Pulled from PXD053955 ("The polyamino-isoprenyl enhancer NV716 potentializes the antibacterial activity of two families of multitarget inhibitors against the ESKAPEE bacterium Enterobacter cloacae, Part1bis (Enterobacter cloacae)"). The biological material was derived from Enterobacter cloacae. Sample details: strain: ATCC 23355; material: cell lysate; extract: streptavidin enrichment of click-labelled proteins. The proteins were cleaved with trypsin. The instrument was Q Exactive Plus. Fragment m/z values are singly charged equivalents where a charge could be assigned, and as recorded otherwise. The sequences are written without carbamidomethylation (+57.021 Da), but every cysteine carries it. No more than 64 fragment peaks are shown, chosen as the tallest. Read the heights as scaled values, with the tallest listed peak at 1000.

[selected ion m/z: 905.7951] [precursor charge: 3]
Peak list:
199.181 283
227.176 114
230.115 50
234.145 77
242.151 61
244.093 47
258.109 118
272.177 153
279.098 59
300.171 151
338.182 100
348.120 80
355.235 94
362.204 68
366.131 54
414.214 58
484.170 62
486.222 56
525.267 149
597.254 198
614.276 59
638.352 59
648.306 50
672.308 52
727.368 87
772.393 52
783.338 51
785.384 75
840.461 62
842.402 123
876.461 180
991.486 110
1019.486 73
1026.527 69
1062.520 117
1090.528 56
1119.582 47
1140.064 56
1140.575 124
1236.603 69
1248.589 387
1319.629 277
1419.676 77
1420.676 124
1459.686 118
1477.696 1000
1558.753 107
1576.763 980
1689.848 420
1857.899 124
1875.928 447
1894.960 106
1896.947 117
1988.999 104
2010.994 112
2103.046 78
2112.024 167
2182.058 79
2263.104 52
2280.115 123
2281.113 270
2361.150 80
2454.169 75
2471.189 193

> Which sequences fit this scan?
LLQEENIWIVGTAGEADHTLYQSK [secure, 99%]

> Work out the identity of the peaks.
{"y(14)": 1477.696, "y(15)": 1576.763, "y(17)": 1875.928, "y(16)": 1689.848, "y(11)": 1248.589, "a(2)": 199.181, "y(12)": 1319.629, "y(22)-H2O": 2471.189, "y(7)": 876.461, "internal-IW-CO": 272.177, "internal-IW": 300.171, "y(4)": 525.267, "y(13)": 1420.676, "y(14)-H2O": 1459.686, "internal-QE": 258.109, "y(9)": 1062.520, "b(2)": 227.176, "y(8)": 991.486, "y(15)-H2O": 1558.753, "y(18)": 1988.999, "b(3)": 355.235, "b(6)": 727.368, "y(21)": 2361.150, "y(19)": 2103.046, "y(2)": 234.145, "b(8)": 1026.527, "y(3)": 362.204, "internal-LQ": 242.151, "y(5)": 638.352, "internal-NIW": 414.214, "internal-EENI": 486.222, "internal-GTA": 230.115, "internal-EN": 244.093}

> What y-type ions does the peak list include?
y2, y3, y4, y5, y7, y8, y9, y11, y12, y13, y14, y15, y16, y17, y18, y19 and y21.

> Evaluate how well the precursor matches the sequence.
Taking 905.7923 as the calculated m/z, the error equals +3.1 ppm.

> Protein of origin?
23S rRNA (guanosine-2'-O-)-methyltransferase RlmB (rlmB, A0A7H8UA83), residues 163 to 186 (not unique: other genes encoding it, 1).

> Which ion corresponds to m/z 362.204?
Ion y(3) is the peak at m/z 362.204: the last 3 residues (QSK), charge 1+.